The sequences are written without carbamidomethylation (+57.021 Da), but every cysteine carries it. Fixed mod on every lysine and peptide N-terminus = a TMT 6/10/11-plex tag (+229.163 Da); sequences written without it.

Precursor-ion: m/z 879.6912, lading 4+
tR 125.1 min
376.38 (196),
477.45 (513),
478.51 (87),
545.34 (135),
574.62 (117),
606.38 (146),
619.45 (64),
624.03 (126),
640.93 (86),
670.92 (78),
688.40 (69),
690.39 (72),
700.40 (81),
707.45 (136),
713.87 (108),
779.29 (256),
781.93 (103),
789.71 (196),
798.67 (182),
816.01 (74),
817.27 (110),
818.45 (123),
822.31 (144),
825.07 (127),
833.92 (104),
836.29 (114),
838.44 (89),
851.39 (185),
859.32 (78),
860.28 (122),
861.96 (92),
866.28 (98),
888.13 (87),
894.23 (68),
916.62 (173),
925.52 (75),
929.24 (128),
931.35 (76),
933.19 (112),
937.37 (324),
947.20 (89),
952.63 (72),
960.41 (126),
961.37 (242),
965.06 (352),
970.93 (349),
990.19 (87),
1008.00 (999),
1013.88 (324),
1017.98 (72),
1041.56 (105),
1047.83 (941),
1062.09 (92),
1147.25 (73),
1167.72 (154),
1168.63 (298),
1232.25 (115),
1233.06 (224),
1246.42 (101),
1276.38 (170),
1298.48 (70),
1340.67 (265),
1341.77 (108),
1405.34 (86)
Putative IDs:
* SDLPAFSAEVEEESEAGKESEETETK: 99%
Mods: only the fixed ones
Formula: C141[13C]12H242N31[15N]3O59
Calculated monoisotopic mass: 3514.7295 Da
Error: +1.8 ppm
Cleavages seen: 11 of 25
Protein match: Zinc finger protein 292 (ZNF292, O60281)
Protein's organism: Homo sapiens
Neutral mass: 3514.736 Da
Fragment matches: 376.38 = y1 | 477.45 = y2 | 478.51 = y2 13C | 545.34 = b3 | 606.38 = y3 | 624.03 = b10²⁺ | 688.40 = b11²⁺ | 690.39 = y4-NH3 | 707.45 = y4 | 798.67 = y10²⁺ | 817.27 = b13²⁺ | 818.45 = y5-H2O | 916.62 = b15-H2O²⁺ | 925.52 = b15²⁺ | 933.19 = y13-H2O²⁺ | 1062.09 = y15-H2O²⁺ | 1276.38 = b20²⁺ or y19-H2O²⁺ | 1340.67 = b21²⁺ | 1405.34 = b22²⁺

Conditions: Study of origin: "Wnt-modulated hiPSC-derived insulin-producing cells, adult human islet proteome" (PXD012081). The biological material was derived from Homo sapiens. Experimental condition: run type: fraction series; material: hiPSC-derived pancreatic endocrine cells and adult pancreatic islets (mixed in TMT pool); extract: basic pH reversed-phase peptide fraction. The peptides come from proteins digested with trypsin. Acquisition: CID on Orbitrap Fusion. Expect fragment mass errors of up to 0.5 m/z.